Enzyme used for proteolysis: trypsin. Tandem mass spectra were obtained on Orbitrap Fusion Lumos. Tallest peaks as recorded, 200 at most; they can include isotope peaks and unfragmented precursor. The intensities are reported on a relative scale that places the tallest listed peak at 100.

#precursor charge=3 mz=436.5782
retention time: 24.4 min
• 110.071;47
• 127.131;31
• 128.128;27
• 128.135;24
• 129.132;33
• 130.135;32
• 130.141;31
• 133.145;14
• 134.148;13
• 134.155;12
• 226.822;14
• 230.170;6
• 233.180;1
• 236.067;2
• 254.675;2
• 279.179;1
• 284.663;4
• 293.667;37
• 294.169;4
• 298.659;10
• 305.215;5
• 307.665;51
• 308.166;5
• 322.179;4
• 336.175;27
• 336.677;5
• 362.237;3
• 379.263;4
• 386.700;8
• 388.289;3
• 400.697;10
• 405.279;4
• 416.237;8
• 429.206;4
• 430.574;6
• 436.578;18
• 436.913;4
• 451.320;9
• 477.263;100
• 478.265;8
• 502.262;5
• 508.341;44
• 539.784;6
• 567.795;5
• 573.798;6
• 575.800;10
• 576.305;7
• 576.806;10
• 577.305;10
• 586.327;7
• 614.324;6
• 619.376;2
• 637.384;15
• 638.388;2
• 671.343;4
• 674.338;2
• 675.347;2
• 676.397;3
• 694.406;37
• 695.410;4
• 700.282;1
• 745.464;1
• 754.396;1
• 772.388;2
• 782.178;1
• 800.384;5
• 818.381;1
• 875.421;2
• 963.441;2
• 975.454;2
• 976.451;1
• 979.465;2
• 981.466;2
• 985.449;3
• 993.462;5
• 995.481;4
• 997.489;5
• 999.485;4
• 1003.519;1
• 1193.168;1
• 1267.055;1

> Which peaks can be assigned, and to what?
  451.320 y_1
  508.341 y_2
  254.675 y_2++
  637.384 y_3
  694.406 y_4
  416.237 y_5++
  362.237 b_1
  477.263 b_2
  614.324 b_3
  307.665 b_3++
  671.343 b_4
  336.175 b_4++
  800.384 b_5
  400.697 b_5++
  429.206 b_6++
  619.376 y_3-H2O
  676.397 y_4-H2O
  298.659 b_3-H2O++
  586.327 a_3
  772.388 a_5
  430.574 parent-H2O+++
  436.578 parent+++
  110.071 immonium H
  305.215 intact tag
  127.131 tag reporter
  128.128 tag reporter
  128.135 tag reporter
  129.132 tag reporter
  130.135 tag reporter
  130.141 tag reporter
  133.145 tag reporter
  134.148 tag reporter
  134.155 tag reporter
  308.166 b_3++ M+1
  336.677 b_4++ M+1
  436.913 parent+++ M+1
  478.265 b_2 M+1
  638.388 y_3 M+1
  695.410 y_4 M+1

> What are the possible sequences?
#1 (+304.21)-GDHGEGK(+304.21), 99%

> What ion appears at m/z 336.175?
The peak at m/z 336.175 is b_4++: the first 4 residues (GDHG), charge 2+.

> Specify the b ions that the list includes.
b1, b2, b3, b4, b5 and b6.